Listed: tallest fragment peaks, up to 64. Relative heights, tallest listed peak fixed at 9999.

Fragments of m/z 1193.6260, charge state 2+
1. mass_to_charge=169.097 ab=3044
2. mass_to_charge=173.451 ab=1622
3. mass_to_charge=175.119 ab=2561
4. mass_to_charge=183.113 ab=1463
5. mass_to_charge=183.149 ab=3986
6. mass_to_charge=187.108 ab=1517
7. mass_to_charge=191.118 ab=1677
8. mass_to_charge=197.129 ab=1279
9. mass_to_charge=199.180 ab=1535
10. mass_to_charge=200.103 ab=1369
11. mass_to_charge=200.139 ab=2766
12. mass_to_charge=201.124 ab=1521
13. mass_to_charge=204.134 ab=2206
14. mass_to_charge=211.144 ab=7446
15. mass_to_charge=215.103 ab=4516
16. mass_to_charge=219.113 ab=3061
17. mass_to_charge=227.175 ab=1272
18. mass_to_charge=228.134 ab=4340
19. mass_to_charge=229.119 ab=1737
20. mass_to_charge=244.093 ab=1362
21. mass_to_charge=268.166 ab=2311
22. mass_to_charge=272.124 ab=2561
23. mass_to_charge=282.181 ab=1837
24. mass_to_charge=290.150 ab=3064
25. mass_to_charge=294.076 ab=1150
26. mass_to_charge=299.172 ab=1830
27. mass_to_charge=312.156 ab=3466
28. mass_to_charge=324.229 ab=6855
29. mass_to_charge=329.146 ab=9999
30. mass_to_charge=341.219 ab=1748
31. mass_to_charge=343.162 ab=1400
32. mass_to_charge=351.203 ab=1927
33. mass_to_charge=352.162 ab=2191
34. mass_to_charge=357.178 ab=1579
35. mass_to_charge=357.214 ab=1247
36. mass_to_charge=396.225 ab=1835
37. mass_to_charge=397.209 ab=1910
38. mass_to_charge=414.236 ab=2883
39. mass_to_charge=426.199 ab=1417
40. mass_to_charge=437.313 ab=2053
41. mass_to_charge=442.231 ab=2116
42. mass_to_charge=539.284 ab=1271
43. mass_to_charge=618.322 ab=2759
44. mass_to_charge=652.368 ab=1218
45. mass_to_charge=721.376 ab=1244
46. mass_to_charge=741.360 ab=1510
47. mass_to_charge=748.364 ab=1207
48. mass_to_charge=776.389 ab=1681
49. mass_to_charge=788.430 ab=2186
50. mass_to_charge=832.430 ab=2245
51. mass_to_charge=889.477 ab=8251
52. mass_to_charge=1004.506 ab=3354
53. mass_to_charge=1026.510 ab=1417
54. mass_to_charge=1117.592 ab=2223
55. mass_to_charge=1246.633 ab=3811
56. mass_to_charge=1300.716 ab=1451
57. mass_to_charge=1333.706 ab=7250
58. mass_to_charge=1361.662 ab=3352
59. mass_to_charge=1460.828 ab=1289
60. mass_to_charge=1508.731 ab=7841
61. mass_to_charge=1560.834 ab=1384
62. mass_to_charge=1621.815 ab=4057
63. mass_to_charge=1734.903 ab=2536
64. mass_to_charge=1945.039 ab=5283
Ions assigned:
  175.12 y1 +R
  618.32 y6
  788.43 y8 +GI
  889.48 y9 +T
  1004.51 y10 +D
  1117.59 y11 +I
  1246.63 y12 +E
  1361.66 y13 +D
  1508.73 y14 +F
  1621.82 y15 +I
  1734.90 y16 +L
  1945.04 y18 +PI
  215.10 b2 +VD
  329.15 b3 +N
  442.23 b4 +I
  539.28 b5 +P
  652.37 b6 +I
  187.11 a2
  414.24 a4
  228.13 int. GIG
  244.09 int. GGE
  324.23 int. IPI
  343.16 int. DNI
  357.18 int. IGGE
  437.31 int. IPIL
Potential peptides: {"VDNIPILIFDEIDTGIGGETVR": "high"}
Mods: none
Elemental formula: C106H172N26O36
Theoretical neutral mass: 2385.2428 Da
Error: -2.2 ppm
Explained intensity: 51%
Protein's organism: Fusobacterium nucleatum
Neutral mass: 2385.237 Da
Residues whose order the peaks leave open: V1-D2, G15-I16, G17-V21

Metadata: In terms of species, the sample is from Fusobacterium nucleatum subsp. nucleatum ATCC 23726. Recorded for this sample: strain: ATCC 23726; material: cells; genome: NZ_CP028109.1. The digest was prepared with trypsin. Mass spectrometer Orbitrap Fusion, fragmentation HCD.